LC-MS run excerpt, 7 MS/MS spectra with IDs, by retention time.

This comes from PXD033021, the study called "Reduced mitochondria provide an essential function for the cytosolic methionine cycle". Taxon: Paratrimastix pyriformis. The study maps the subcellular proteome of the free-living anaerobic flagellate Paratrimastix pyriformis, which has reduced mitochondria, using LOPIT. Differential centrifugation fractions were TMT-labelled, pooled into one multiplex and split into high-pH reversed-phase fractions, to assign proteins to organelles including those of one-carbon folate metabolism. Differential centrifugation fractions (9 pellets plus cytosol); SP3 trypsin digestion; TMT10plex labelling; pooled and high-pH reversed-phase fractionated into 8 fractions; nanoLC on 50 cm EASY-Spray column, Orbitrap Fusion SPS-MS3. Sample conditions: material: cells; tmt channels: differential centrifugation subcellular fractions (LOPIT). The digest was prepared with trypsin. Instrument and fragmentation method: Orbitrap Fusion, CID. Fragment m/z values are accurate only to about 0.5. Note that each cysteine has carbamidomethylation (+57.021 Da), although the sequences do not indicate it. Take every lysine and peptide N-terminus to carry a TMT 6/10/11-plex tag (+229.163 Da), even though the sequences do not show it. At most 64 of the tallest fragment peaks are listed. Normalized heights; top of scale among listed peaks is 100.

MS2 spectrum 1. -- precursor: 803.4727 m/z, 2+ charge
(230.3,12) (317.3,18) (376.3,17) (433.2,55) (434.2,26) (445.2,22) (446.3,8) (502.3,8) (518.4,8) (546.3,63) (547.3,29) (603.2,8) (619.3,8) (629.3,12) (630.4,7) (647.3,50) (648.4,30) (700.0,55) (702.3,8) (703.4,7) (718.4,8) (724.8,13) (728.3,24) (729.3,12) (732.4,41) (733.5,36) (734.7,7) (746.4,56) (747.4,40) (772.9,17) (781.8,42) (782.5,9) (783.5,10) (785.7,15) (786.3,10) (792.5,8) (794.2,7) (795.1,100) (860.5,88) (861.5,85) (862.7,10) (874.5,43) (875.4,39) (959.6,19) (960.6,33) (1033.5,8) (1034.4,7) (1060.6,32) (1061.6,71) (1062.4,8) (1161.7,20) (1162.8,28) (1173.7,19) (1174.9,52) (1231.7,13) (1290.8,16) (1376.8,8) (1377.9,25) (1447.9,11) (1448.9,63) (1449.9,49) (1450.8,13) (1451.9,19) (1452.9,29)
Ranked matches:
#1 SQTTVGAWLGK 99%
Chemical formula: C67[13C]8H122N16[15N]2O20; Theoretical neutral mass: 1604.9292 Da; Bonds covered: 8 of 10; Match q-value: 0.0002; Protein: Root hair defective 3 gtp-binding protein (PAPYR_8142, A0ABQ8UDQ5); Observed mass: 1604.931 Da
Labelled peaks:
(230.3,12)(n/a) (317.3,18)(b(1)) (376.3,17)(y(1)) (433.2,55)(y(2)) (434.2,26)(n/a) (445.2,22)(b(2)) (446.3,8)(b(2) M+1) (502.3,8)(n/a) (518.4,8)(a(3)) (546.3,63)(b(3) or y(3)) (547.3,29)(n/a) (603.2,8)(n/a) (619.3,8)(a(4)) (629.3,12)(b(4)-H2O) (630.4,7)(n/a) (647.3,50)(b(4)) (648.4,30)(n/a) (700.0,55)(n/a) (702.3,8)(n/a) (703.4,7)(n/a) (718.4,8)(a(5)) (724.8,13)(n/a) (728.3,24)(b(5)-H2O) (729.3,12)(b(5)-H2O M+1) (732.4,41)(y(4)) (733.5,36)(n/a) (734.7,7)(n/a) (746.4,56)(b(5)) (747.4,40)(n/a) (772.9,17)(n/a) (781.8,42)(n/a) (782.5,9)(n/a) (783.5,10)(n/a) (785.7,15)(n/a) (786.3,10)(b(6)-NH3) (792.5,8)(n/a) (794.2,7)(n/a) (795.1,100)(n/a) (860.5,88)(y(6)) (861.5,85)(n/a) (862.7,10)(n/a) (874.5,43)(b(7)) (875.4,39)(n/a) (959.6,19)(y(7)) (960.6,33)(n/a) (1033.5,8)(n/a) (1034.4,7)(n/a) (1060.6,32)(y(8)) (1061.6,71)(n/a) (1062.4,8)(n/a) (1161.7,20)(y(9)) (1162.8,28)(n/a) (1173.7,19)(b(9)) (1174.9,52)(n/a) (1231.7,13)(n/a) (1290.8,16)(n/a) (1376.8,8)(n/a) (1377.9,25)(n/a) (1447.9,11)(n/a) (1448.9,63)(n/a) (1449.9,49)(n/a) (1450.8,13)(n/a) (1451.9,19)(n/a) (1452.9,29)(n/a)

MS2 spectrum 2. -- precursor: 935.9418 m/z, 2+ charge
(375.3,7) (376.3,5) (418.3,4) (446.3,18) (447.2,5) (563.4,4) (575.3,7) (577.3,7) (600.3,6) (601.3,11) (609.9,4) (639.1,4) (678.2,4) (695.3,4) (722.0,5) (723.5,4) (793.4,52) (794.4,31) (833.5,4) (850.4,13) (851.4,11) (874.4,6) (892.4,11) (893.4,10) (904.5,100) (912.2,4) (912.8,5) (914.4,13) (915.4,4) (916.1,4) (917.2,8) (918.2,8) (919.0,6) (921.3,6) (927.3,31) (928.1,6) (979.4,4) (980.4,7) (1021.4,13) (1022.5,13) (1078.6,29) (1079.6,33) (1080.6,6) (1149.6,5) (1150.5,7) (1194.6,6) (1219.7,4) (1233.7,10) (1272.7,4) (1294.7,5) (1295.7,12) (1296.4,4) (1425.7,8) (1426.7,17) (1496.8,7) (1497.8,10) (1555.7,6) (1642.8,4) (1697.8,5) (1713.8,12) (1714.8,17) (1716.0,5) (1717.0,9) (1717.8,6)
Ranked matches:
#1 SEMTDVEQSMESLR 99%
Chemical formula: C72[13C]4H128N19[15N]O30S2; Theoretical neutral mass: 1869.8651 Da; Bonds covered: 8 of 13; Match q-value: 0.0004; Protein: Cilia- and flagella-associated protein 58 (PAPYR_8556, A0ABQ8UAD3); Observed mass: 1869.869 Da
Labelled peaks:
(375.3,7)(y(3)) (376.3,5)(n/a) (418.3,4)(a(2)) (446.3,18)(b(2)) (447.2,5)(b(2) M+1) (563.4,4)(n/a) (575.3,7)(n/a) (577.3,7)(b(3)) (600.3,6)(n/a) (601.3,11)(n/a) (609.9,4)(n/a) (639.1,4)(n/a) (678.2,4)(b(4)) (695.3,4)(n/a) (722.0,5)(n/a) (723.5,4)(n/a) (793.4,52)(b(5)) (794.4,31)(b(5) M+1) (833.5,4)(n/a) (850.4,13)(y(7)) (851.4,11)(n/a) (874.4,6)(b(6)-H2O) (892.4,11)(b(6)) (893.4,10)(n/a) (904.5,100)(n/a) (912.2,4)(n/a) (912.8,5)(n/a) (914.4,13)(n/a) (915.4,4)(n/a) (916.1,4)(n/a) (917.2,8)(n/a) (918.2,8)(n/a) (919.0,6)(n/a) (921.3,6)(n/a) (927.3,31)(p-H2O²⁺) (928.1,6)(n/a) (979.4,4)(y(8)) (980.4,7)(n/a) (1021.4,13)(b(7)) (1022.5,13)(n/a) (1078.6,29)(y(9)) (1079.6,33)(n/a) (1080.6,6)(n/a) (1149.6,5)(b(8)) (1150.5,7)(n/a) (1194.6,6)(n/a) (1219.7,4)(b(9)-NH3) (1233.7,10)(n/a) (1272.7,4)(n/a) (1294.7,5)(y(11)) (1295.7,12)(n/a) (1296.4,4)(n/a) (1425.7,8)(y(12)) (1426.7,17)(n/a) (1496.8,7)(n/a) (1497.8,10)(n/a) (1555.7,6)(a(12)) (1642.8,4)(n/a) (1697.8,5)(n/a) (1713.8,12)(n/a) (1714.8,17)(n/a) (1716.0,5)(n/a) (1717.0,9)(n/a) (1717.8,6)(n/a)

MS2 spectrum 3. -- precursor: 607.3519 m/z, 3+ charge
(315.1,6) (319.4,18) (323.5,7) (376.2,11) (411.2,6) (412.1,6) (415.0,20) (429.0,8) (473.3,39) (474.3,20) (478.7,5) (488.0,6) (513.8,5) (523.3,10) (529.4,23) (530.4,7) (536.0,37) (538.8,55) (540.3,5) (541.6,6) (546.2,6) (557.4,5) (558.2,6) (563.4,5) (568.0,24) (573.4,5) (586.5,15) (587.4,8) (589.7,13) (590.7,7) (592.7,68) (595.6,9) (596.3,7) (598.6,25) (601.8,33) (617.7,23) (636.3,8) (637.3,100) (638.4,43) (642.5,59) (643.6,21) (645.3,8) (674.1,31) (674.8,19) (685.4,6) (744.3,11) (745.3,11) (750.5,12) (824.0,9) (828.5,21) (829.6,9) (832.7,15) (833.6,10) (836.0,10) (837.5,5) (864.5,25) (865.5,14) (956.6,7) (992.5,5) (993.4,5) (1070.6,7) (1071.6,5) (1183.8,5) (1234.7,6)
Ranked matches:
#1 SLVLWQNLPEHVR 99%
Chemical formula: C81[13C]4H135N22[15N]O21; Theoretical neutral mass: 1819.0307 Da; Bonds covered: 8 of 12; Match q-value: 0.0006; Protein: ORC1/DEAH AAA+ ATPase domain-containing protein (PAPYR_6595, A0ABQ8UJA0); Observed mass: 1819.034 Da
Labelled peaks:
(315.1,6)(n/a) (319.4,18)(y(5)²⁺) (323.5,7)(n/a) (376.2,11)(y(6)²⁺) (411.2,6)(y(3)) (412.1,6)(n/a) (415.0,20)(b(5)²⁺) (429.0,8)(n/a) (473.3,39)(n/a) (474.3,20)(n/a) (478.7,5)(b(6)²⁺) (488.0,6)(y(8)-H2O²⁺) (513.8,5)(n/a) (523.3,10)(y(4)-NH3) (529.4,23)(b(3)) (530.4,7)(b(3) M+1) (536.0,37)(b(7)²⁺) (538.8,55)(n/a) (540.3,5)(y(4)) (541.6,6)(n/a) (546.2,6)(n/a) (557.4,5)(n/a) (558.2,6)(n/a) (563.4,5)(n/a) (568.0,24)(n/a) (573.4,5)(n/a) (586.5,15)(n/a) (587.4,8)(n/a) (589.7,13)(y(9)²⁺) (590.7,7)(n/a) (592.7,68)(b(8)²⁺) (595.6,9)(n/a) (596.3,7)(n/a) (598.6,25)(n/a) (601.8,33)(n/a) (617.7,23)(n/a) (636.3,8)(n/a) (637.3,100)(y(5)) (638.4,43)(y(5) M+1) (642.5,59)(b(4)) (643.6,21)(b(4) M+1) (645.3,8)(n/a) (674.1,31)(n/a) (674.8,19)(n/a) (685.4,6)(n/a) (744.3,11)(n/a) (745.3,11)(n/a) (750.5,12)(y(6)) (824.0,9)(n/a) (828.5,21)(b(5)) (829.6,9)(b(5) M+1) (832.7,15)(n/a) (833.6,10)(n/a) (836.0,10)(n/a) (837.5,5)(n/a) (864.5,25)(y(7)) (865.5,14)(y(7) M+1) (956.6,7)(b(6)) (992.5,5)(y(8)) (993.4,5)(n/a) (1070.6,7)(b(7)) (1071.6,5)(b(7) M+1) (1183.8,5)(b(8)) (1234.7,6)(n/a)

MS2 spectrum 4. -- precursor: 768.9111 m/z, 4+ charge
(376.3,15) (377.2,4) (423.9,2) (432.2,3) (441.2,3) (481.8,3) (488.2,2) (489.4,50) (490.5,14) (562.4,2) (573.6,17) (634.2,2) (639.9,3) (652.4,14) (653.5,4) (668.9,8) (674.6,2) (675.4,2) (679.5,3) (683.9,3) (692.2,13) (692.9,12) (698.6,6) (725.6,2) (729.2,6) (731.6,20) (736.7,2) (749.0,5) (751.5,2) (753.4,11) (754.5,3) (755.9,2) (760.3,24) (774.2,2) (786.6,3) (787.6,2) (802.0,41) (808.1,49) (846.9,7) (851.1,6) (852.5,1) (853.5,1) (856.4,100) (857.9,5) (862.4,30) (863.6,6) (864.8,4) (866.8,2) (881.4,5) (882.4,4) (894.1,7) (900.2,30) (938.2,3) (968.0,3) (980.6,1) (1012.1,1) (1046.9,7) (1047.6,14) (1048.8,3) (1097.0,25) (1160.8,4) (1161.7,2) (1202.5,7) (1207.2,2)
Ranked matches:
#1 GFQPEKPDVDESM[+15.9949]SAVQTYLK 99%
Chemical formula: C128[13C]12H221N28[15N]3O43S; Theoretical neutral mass: 3071.6094 Da; Bonds covered: 12 of 20; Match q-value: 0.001; Protein: Citrate lyase alpha chain (PAPYR_9652, A0ABQ8U7X2); Observed mass: 3071.615 Da
Labelled peaks:
(376.3,15)(y(1)) (377.2,4)(n/a) (423.9,2)(n/a) (432.2,3)(n/a) (441.2,3)(y(5)²⁺) (481.8,3)(n/a) (488.2,2)(n/a) (489.4,50)(y(2)) (490.5,14)(y(2) M+1) (562.4,2)(b(3)) (573.6,17)(b(6)²⁺) (634.2,2)(n/a) (639.9,3)(n/a) (652.4,14)(y(3)) (653.5,4)(y(3) M+1) (668.9,8)(n/a) (674.6,2)(n/a) (675.4,2)(n/a) (679.5,3)(b(8)²⁺) (683.9,3)(n/a) (692.2,13)(n/a) (692.9,12)(n/a) (698.6,6)(n/a) (725.6,2)(n/a) (729.2,6)(n/a) (731.6,20)(n/a) (736.7,2)(n/a) (749.0,5)(n/a) (751.5,2)(n/a) (753.4,11)(y(4)) (754.5,3)(y(4) M+1) (755.9,2)(n/a) (760.3,24)(a(5)) (774.2,2)(n/a) (786.6,3)(b(10)²⁺) (787.6,2)(n/a) (802.0,41)(n/a) (808.1,49)(n/a) (846.9,7)(n/a) (851.1,6)(b(11)²⁺) (852.5,1)(n/a) (853.5,1)(n/a) (856.4,100)(n/a) (857.9,5)(n/a) (862.4,30)(n/a) (863.6,6)(n/a) (864.8,4)(n/a) (866.8,2)(n/a) (881.4,5)(y(5)) (882.4,4)(n/a) (894.1,7)(n/a) (900.2,30)(n/a) (938.2,3)(n/a) (968.0,3)(b(13)²⁺) (980.6,1)(n/a) (1012.1,1)(n/a) (1046.9,7)(b(15)²⁺) (1047.6,14)(n/a) (1048.8,3)(n/a) (1097.0,25)(b(16)²⁺) (1160.8,4)(b(17)²⁺) (1161.7,2)(n/a) (1202.5,7)(n/a) (1207.2,2)(n/a)

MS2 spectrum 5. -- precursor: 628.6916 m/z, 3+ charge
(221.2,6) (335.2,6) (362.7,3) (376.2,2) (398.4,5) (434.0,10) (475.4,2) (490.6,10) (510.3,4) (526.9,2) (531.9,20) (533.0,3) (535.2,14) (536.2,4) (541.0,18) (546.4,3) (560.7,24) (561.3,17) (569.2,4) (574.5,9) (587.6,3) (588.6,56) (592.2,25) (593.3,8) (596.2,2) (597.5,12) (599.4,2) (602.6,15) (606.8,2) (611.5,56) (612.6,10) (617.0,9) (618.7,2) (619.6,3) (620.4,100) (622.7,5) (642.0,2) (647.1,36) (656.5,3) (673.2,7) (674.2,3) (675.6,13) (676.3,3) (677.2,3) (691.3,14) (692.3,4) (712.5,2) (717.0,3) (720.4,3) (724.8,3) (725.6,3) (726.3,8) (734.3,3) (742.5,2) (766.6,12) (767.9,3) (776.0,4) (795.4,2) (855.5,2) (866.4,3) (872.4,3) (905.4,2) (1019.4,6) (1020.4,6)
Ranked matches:
#1 TPAPAGAALTLVGTVCR 90%
Chemical formula: C79[13C]4H143N22[15N]O24S; Theoretical neutral mass: 1883.0502 Da; Bonds covered: 11 of 16; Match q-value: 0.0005; Protein: Uncharacterized protein (PAPYR_6965, A0ABQ8UGI2); Observed mass: 1883.053 Da
Labelled peaks:
(221.2,6)(n/a) (335.2,6)(y(2)) (362.7,3)(n/a) (376.2,2)(n/a) (398.4,5)(n/a) (434.0,10)(b(8)²⁺ or y(3)) (475.4,2)(n/a) (490.6,10)(b(9)²⁺) (510.3,4)(n/a) (526.9,2)(n/a) (531.9,20)(b(10)-H2O²⁺) (533.0,3)(n/a) (535.2,14)(y(4)) (536.2,4)(y(4) M+1) (541.0,18)(b(10)²⁺) (546.4,3)(n/a) (560.7,24)(n/a) (561.3,17)(n/a) (569.2,4)(n/a) (574.5,9)(n/a) (587.6,3)(n/a) (588.6,56)(b(11)-H2O²⁺) (592.2,25)(y(5)) (593.3,8)(y(5) M+1) (596.2,2)(b(4)) (597.5,12)(b(11)²⁺) (599.4,2)(n/a) (602.6,15)(n/a) (606.8,2)(n/a) (611.5,56)(n/a) (612.6,10)(n/a) (617.0,9)(n/a) (618.7,2)(n/a) (619.6,3)(n/a) (620.4,100)(n/a) (622.7,5)(n/a) (642.0,2)(n/a) (647.1,36)(b(12)²⁺) (656.5,3)(n/a) (673.2,7)(n/a) (674.2,3)(n/a) (675.6,13)(b(13)²⁺) (676.3,3)(n/a) (677.2,3)(n/a) (691.3,14)(y(6)) (692.3,4)(y(6) M+1) (712.5,2)(n/a) (717.0,3)(n/a) (720.4,3)(n/a) (724.8,3)(n/a) (725.6,3)(n/a) (726.3,8)(b(14)²⁺) (734.3,3)(n/a) (742.5,2)(n/a) (766.6,12)(b(15)-H2O²⁺) (767.9,3)(n/a) (776.0,4)(n/a) (795.4,2)(b(7)) (855.5,2)(b(16)²⁺) (866.4,3)(b(8)) (872.4,3)(n/a) (905.4,2)(y(8)) (1019.4,6)(n/a) (1020.4,6)(n/a)

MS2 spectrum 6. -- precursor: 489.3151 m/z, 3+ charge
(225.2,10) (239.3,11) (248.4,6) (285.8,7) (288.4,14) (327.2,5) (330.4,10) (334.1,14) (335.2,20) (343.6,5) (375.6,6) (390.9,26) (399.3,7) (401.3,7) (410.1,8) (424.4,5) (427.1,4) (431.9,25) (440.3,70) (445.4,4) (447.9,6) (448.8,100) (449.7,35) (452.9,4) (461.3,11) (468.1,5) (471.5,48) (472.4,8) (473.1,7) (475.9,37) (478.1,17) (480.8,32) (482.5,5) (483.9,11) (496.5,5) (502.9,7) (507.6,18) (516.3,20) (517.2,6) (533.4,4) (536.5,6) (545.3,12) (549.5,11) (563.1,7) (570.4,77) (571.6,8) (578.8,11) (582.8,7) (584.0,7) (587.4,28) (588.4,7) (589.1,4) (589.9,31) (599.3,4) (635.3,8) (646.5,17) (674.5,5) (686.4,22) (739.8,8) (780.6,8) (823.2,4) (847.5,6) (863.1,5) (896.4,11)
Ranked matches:
#1 AGIVPLVADLLR 99%
Chemical formula: C65[13C]4H121N16[15N]O17; Theoretical neutral mass: 1464.9231 Da; Bonds covered: 8 of 11; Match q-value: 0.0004; Protein: Uncharacterized protein (PAPYR_1040, A0ABQ8UVI3); Observed mass: 1464.923 Da
Labelled peaks:
(225.2,10)(n/a) (239.3,11)(n/a) (248.4,6)(n/a) (285.8,7)(n/a) (288.4,14)(n/a) (327.2,5)(n/a) (330.4,10)(n/a) (334.1,14)(n/a) (335.2,20)(n/a) (343.6,5)(y(6)²⁺) (375.6,6)(n/a) (390.9,26)(b(6)²⁺) (399.3,7)(n/a) (401.3,7)(y(3)) (410.1,8)(n/a) (424.4,5)(n/a) (427.1,4)(n/a) (431.9,25)(n/a) (440.3,70)(b(7)²⁺) (445.4,4)(n/a) (447.9,6)(n/a) (448.8,100)(y(8)²⁺) (449.7,35)(n/a) (452.9,4)(n/a) (461.3,11)(n/a) (468.1,5)(n/a) (471.5,48)(b(3)) (472.4,8)(b(3) M+1) (473.1,7)(n/a) (475.9,37)(b(8)²⁺) (478.1,17)(n/a) (480.8,32)(n/a) (482.5,5)(n/a) (483.9,11)(n/a) (496.5,5)(n/a) (502.9,7)(n/a) (507.6,18)(n/a) (516.3,20)(y(4)) (517.2,6)(y(4) M+1) (533.4,4)(b(9)²⁺) (536.5,6)(n/a) (545.3,12)(n/a) (549.5,11)(n/a) (563.1,7)(n/a) (570.4,77)(b(4)) (571.6,8)(b(4) M+1) (578.8,11)(n/a) (582.8,7)(n/a) (584.0,7)(n/a) (587.4,28)(y(5)) (588.4,7)(y(5) M+1) (589.1,4)(n/a) (589.9,31)(b(10)²⁺) (599.3,4)(n/a) (635.3,8)(n/a) (646.5,17)(b(11)²⁺) (674.5,5)(n/a) (686.4,22)(y(6)) (739.8,8)(n/a) (780.6,8)(b(6)) (823.2,4)(n/a) (847.5,6)(n/a) (863.1,5)(n/a) (896.4,11)(y(8))

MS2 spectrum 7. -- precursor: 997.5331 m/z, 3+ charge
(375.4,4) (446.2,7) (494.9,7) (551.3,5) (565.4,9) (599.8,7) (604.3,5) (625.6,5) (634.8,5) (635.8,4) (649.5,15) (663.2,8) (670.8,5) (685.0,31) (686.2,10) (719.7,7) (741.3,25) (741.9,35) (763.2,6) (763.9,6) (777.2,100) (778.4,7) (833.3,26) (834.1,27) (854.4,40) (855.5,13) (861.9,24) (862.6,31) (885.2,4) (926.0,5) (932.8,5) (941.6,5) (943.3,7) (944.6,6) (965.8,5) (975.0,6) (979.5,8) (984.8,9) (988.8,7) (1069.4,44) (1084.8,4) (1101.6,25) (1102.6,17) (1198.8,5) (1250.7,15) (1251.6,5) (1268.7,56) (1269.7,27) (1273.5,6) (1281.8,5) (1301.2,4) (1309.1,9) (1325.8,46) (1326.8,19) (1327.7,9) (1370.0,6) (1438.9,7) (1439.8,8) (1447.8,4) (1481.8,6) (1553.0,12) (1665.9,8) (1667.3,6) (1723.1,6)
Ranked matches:
#1 FLLCPGALPVALALGPDDSPPDVAAER 99%
Chemical formula: C132[13C]4H217N32[15N]O40S; Theoretical neutral mass: 2989.5786 Da; Bonds covered: 12 of 26; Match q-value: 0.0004; Protein: RNA polymerase II-associated protein 1 (PAPYR_1749, A0ABQ8UR95); Observed mass: 2989.577 Da
Labelled peaks:
(375.4,4)(y(3)) (446.2,7)(y(4)) (494.9,7)(n/a) (551.3,5)(n/a) (565.4,9)(n/a) (599.8,7)(n/a) (604.3,5)(n/a) (625.6,5)(n/a) (634.8,5)(y(12)²⁺) (635.8,4)(n/a) (649.5,15)(b(10)²⁺) (663.2,8)(y(13)²⁺) (670.8,5)(n/a) (685.0,31)(b(11)²⁺) (686.2,10)(n/a) (719.7,7)(n/a) (741.3,25)(n/a) (741.9,35)(n/a) (763.2,6)(n/a) (763.9,6)(n/a) (777.2,100)(b(13)²⁺) (778.4,7)(n/a) (833.3,26)(b(14)²⁺) (834.1,27)(n/a) (854.4,40)(y(8)) (855.5,13)(y(8) M+1) (861.9,24)(b(15)²⁺) (862.6,31)(n/a) (885.2,4)(n/a) (926.0,5)(n/a) (932.8,5)(n/a) (941.6,5)(y(9)) (943.3,7)(n/a) (944.6,6)(n/a) (965.8,5)(n/a) (975.0,6)(n/a) (979.5,8)(n/a) (984.8,9)(n/a) (988.8,7)(n/a) (1069.4,44)(b(19)²⁺) (1084.8,4)(n/a) (1101.6,25)(b(8)) (1102.6,17)(b(8) M+1) (1198.8,5)(b(9)) (1250.7,15)(y(12)-H2O) (1251.6,5)(n/a) (1268.7,56)(y(12)) (1269.7,27)(y(12) M+1) (1273.5,6)(b(23)²⁺) (1281.8,5)(n/a) (1301.2,4)(n/a) (1309.1,9)(b(24)²⁺) (1325.8,46)(y(13)) (1326.8,19)(y(13) M+1) (1327.7,9)(n/a) (1370.0,6)(n/a) (1438.9,7)(y(14)) (1439.8,8)(n/a) (1447.8,4)(n/a) (1481.8,6)(b(12)) (1553.0,12)(b(13)) (1665.9,8)(b(14)) (1667.3,6)(n/a) (1723.1,6)(b(15))